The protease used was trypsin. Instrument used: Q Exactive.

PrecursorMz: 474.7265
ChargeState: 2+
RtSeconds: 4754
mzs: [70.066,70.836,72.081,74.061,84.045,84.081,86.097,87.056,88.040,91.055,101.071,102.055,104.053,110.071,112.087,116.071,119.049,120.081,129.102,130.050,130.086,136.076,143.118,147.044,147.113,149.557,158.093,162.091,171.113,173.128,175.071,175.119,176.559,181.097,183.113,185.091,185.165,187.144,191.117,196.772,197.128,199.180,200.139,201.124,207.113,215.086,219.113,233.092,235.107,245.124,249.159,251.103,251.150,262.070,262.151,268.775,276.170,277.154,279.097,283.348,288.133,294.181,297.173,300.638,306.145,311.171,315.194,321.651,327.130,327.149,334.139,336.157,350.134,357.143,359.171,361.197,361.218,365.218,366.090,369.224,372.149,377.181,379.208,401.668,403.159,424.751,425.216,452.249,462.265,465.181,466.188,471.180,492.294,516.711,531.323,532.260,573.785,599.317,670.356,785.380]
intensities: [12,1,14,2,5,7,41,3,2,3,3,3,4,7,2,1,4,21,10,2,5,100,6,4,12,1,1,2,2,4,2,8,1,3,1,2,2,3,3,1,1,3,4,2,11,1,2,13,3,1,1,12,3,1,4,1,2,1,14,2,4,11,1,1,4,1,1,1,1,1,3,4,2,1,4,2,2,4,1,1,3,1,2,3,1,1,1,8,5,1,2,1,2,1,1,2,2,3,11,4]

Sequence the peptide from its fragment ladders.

Precursor m/z 474.7265 at 2+ works out to 947.438 Da neutral mass.

y-ion series, C-terminus onward, starting at 19.018 (water plus a proton):
y1 147.113: +128.095 = K
y2 294.181: +147.068 = F
y3 365.218: +71.037 = A
y4 452.249: +87.031 = S
y5 599.317: +147.068 = F
y6 670.356: +71.039 = A
y7 785.380: +115.024 = D
From the last y ion up to MH+: 163.07 = Y

Reading from the N-terminal end, the b series starts at a proton (1.007):
b2 279.097: +278.090 = a gap (could be D + Y, or F + M, or M + M(+15.99), in either order)
b3 350.134: +71.037 = A

Calculated mass 947.439 Da; matched peptide YDAFSAFK.

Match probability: 99%
Marked peaks:
| m/z | ion |
|---|---|
| 147.113 | y1 |
| 294.181 | y2 |
| 365.218 | y3 |
| 452.249 | y4 |
| 599.317 | y5 |
| 670.356 | y6 |
| 785.380 | y7 |
| 279.097 | b2 |
| 350.134 | b3 |
| 129.102 | y1-H2O |
| 130.086 | y1-NH3 |
| 276.170 | y2-H2O |
| 277.154 | y2-NH3 |
| 251.103 | a2 |
| 191.117 | int AF-CO |
| 207.113 | int FS-CO |
| 219.113 | int AF |
| 235.107 | int FS |
| 288.133 | int AFS-H2O |
| 306.145 | int AFS |
| 334.139 | int DAF |
| 377.181 | int AFSA |
| 84.081 | imm(K-NH3) |
| 88.040 | imm(D) |
| 120.081 | imm(F) |
| 136.076 | imm(Y) |